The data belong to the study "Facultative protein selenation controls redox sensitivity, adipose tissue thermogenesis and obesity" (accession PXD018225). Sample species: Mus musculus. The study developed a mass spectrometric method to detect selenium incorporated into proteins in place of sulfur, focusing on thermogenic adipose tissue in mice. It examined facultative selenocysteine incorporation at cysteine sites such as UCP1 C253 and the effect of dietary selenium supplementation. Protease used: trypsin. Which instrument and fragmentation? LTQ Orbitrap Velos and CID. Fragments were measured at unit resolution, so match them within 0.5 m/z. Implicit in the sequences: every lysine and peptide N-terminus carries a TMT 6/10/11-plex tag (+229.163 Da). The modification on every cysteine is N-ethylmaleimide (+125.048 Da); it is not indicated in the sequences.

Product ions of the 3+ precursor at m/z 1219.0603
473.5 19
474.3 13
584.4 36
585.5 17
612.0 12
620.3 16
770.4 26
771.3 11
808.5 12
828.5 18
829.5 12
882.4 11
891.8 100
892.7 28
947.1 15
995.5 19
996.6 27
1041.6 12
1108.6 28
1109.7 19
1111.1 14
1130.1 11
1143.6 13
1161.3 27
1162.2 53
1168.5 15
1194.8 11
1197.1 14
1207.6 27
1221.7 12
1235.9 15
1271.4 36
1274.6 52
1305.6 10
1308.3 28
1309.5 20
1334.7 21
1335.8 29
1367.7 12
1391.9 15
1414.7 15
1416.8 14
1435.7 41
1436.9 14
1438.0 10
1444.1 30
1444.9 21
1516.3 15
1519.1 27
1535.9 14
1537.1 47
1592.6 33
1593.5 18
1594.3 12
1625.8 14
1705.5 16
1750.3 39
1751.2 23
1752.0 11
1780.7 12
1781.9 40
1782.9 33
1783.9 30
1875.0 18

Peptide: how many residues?
Peptide length = 27 residues.

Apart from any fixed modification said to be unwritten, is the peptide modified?
No modifications to list.

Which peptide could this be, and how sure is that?
QLLWGPALLITPVLEPGKTEVTGYFPK - confident

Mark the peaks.
584.4: b3+
585.5: b3+ iso1
620.3: y3+
770.4: b4+
771.3: b4+ iso1
947.1: y13-H2O++
995.5: b7+
1108.6: b8+
1109.7: b8+ iso1
1111.1: y16++
1161.3: y17++
1221.7: b9+
1274.6: y19++
1308.3: b20++
1334.7: b10+
1414.7: y22++
1435.7: b11+
1781.9: y12+
1782.9: y12+ iso1

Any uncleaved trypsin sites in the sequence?
Missed sites: 1, after K18.

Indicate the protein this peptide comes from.
Lysosomal alpha-glucosidase (Gaa, P70699), residues 743 to 769.